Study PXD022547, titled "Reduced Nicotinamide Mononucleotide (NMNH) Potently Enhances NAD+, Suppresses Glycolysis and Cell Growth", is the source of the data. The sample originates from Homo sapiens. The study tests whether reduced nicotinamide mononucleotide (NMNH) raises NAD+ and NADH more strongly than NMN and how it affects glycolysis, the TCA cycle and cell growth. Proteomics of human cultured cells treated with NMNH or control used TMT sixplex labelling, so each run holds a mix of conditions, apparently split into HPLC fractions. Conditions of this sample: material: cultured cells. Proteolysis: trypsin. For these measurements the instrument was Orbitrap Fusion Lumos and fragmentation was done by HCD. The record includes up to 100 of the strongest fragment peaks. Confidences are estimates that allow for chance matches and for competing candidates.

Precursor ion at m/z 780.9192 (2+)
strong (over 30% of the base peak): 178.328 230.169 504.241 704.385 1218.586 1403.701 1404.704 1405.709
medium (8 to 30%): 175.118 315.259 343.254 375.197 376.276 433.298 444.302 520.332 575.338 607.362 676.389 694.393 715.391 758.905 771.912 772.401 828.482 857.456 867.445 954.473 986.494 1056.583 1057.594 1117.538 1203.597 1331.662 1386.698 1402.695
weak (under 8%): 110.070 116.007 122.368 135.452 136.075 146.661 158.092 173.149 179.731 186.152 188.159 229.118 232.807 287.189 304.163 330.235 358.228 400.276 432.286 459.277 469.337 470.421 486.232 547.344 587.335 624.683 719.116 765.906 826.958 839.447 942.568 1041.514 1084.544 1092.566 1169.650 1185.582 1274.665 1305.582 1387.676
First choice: (tmt)-ITMEYSSSGK(tmt)
Confidence: secure, 99%
Other possibilities: none
Theoretical neutral mass: 1559.8271 Da | Matched intensity: 48% | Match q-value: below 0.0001 | Precursor neutral mass: 1559.824 Da | Residues whose order the peaks leave open: none
Fragment ions: [(136.08, "imm. Y"), (230.17, "cleaved tag"), (315.26, "a1"), (343.25, "b1"), (376.28, "y1"), (433.30, "y2"), (444.30, "b2"), (520.33, "y3"), (547.34, "a3"), (575.34, "b3"), (607.36, "y4"), (676.39, "y5-H2O"), (694.39, "y5"), (704.39, "b4"), (771.91, "p-H2O^2"), (772.40, "p-NH3^2"), (839.45, "y6-H2O"), (857.46, "y6"), (867.45, "b5"), (954.47, "b6"), (986.49, "y7"), (1041.51, "b7"), (1117.54, "y8"), (1218.59, "y9")]
Looks chimeric with: (tmt)-GATQQILDEAER (2+, m/z 780.41): y1 175.12, y2 304.16, b2 358.23, y3 375.20, b3 459.28, y4 504.24, b4 587.34, b5 715.39, b6 828.48, b8 1056.58